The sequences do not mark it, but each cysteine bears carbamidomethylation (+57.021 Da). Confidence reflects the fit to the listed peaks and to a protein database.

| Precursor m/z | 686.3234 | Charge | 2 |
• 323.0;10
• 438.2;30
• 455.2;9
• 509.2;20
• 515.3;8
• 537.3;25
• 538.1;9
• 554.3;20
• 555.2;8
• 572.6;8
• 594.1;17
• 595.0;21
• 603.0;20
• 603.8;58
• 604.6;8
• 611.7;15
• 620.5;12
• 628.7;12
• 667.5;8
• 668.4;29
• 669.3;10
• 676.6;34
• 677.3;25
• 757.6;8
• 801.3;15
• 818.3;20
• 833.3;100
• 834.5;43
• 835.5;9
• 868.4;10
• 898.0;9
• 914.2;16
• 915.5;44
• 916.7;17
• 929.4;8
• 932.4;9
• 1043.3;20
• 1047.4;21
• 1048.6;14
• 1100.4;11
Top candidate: TAVGNFNNPQYF
Match probability: 0.99
Not ruled out: -
Elemental formula: C63H86N16O19; Precursor mass error: +4.9 ppm; Matched intensity: 33%; Bonds covered: 5 of 11; Protein: Copper amine oxidase-like N-terminal domain-containing protein (CLNEO_01590, A0A136WHZ4); Neutral mass: 1370.632 Da; Residues whose order the peaks leave open: T1-V3, G4-N5, F6-N7, Q10-F12
Annotation: 915.5 -> b9, 668.4 -> y5, 677.3 -> prec-18^2+, 537.3 -> y4-17, 554.3 -> y4, 818.3 -> b8, 1043.3 -> y8 or b10, 916.7 -> b9 13C, 801.3 -> b8-17, 1100.4 -> y9, 669.3 -> y5 13C, 538.1 -> y4-17 13C, 555.2 -> y4 13C, 929.4 -> y7

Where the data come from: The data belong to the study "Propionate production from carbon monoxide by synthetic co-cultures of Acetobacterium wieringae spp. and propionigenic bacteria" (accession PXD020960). Organisms in this study: Acetobacterium wieringae and Anaerotignum neopropionicum DSM 3847. Sample details: strain: Acetobacterium wieringae strain JM + Anaerotignum neopropionicum DSM 3847; material: cell pellet; treatment: carbon monoxide with 20 mM acetate; medium: basal medium with 1 mM formate, 0.1 g/L yeast extract, 20 mM acetate, CO/N2/CO2 (50:30:20) headspace; time: day 15; extract: SDS lysate, in-gel trypsin digest; fraction: gel slice 1. Cleavage enzyme: trypsin. Measured on LTQ Orbitrap (CID). Expect fragment mass errors of up to 0.5 m/z.